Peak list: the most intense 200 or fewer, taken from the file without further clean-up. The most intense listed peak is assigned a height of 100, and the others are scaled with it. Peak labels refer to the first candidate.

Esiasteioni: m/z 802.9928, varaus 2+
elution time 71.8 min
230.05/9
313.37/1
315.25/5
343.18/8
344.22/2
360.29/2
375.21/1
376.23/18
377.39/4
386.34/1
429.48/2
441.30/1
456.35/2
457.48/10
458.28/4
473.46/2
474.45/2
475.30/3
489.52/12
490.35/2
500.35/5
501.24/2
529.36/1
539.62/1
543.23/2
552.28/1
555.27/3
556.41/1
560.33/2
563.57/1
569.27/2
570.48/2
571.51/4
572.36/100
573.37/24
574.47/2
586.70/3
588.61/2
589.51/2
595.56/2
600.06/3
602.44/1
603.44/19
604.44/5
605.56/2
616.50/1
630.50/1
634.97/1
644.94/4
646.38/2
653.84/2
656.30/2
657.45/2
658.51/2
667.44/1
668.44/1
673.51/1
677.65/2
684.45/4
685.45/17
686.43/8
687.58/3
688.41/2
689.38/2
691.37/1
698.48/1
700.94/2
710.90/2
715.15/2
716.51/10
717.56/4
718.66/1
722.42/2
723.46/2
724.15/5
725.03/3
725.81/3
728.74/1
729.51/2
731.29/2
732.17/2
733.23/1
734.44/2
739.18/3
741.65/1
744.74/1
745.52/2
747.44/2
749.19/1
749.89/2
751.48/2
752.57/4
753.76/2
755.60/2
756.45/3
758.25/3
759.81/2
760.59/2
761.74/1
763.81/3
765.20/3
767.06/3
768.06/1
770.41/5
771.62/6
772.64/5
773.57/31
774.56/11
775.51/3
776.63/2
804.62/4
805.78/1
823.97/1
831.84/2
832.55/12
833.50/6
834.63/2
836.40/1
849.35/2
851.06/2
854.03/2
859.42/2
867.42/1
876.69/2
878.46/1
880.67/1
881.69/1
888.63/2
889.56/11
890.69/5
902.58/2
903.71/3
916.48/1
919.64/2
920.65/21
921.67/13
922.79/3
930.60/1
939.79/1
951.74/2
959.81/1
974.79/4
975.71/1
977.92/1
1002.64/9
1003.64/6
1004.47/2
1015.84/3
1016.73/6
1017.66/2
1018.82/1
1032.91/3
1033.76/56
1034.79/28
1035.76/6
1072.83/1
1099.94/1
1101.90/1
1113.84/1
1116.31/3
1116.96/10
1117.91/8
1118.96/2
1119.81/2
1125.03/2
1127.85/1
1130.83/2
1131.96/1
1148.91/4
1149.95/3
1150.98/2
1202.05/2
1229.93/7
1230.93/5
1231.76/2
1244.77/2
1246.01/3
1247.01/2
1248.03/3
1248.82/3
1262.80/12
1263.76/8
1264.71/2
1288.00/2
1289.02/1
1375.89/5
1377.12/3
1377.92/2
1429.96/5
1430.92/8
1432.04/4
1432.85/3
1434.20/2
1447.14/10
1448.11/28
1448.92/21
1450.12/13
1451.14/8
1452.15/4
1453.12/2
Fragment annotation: [(315.25, "a1+"), (343.18, "b1+"), (376.23, "y1+"), (377.39, "y1+ 13C"), (457.48, "b2+"), (458.28, "b2+ 13C"), (489.52, "y2+"), (490.35, "y2+ 13C"), (555.27, "b3-NH3+"), (572.36, "b3+"), (573.37, "b3+ 13C"), (603.44, "y3+"), (604.44, "y3+ 13C"), (657.45, "a4+"), (685.45, "b4+"), (686.43, "b4+ 13C"), (716.51, "y4+"), (717.56, "y4+ 13C"), (773.57, "y5+"), (774.56, "y5+ 13C"), (832.55, "b5+"), (833.50, "b5+ 13C"), (889.56, "b6+"), (890.69, "b6+ 13C"), (902.58, "y6-H2O+"), (920.65, "y6+"), (921.67, "y6+ 13C"), (1002.64, "b7+"), (1003.64, "b7+ 13C"), (1016.73, "y7-NH3+"), (1017.66, "y7-NH3+ 13C"), (1033.76, "y7+"), (1034.79, "y7+ 13C"), (1262.80, "y9+"), (1263.76, "y9+ 13C")]
Interpretation: [TMT6plex]-LNDLFGLNLK[TMT6plex] (near certain)
Chemical formula: C69[13C]8H127N15[15N]2O19
Calculated monoisotopic mass: 1603.9703 Da
Explained intensity: 52%
Cleavages seen: 9 of 9
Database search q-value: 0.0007
Taxon: Pelagomonas calceolata
Observed mass: 1603.971 Da
Order not shown by the fragments: none

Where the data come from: Sample origin: Pelagomonas calceolata. Cell pellets lysed, proteins reduced, alkylated, trypsin digested, C18 desalted, TMT10plex labelled with pooled reference channels, five sets fractionated by high-pH C18 and analysed on an LTQ Orbitrap Velos. Recorded for this sample: strain: CCMP1756; material: cells; medium: Aquil synthetic seawater; mixed conditions: iron replete, deplete and resupply at high and low light, day and night, plus pooled reference; fraction: 3. Peptides were generated by digestion with trypsin. Fragment spectra were generated by CID and measured on LTQ Orbitrap Velos. Expect fragment mass errors of up to 0.5 m/z.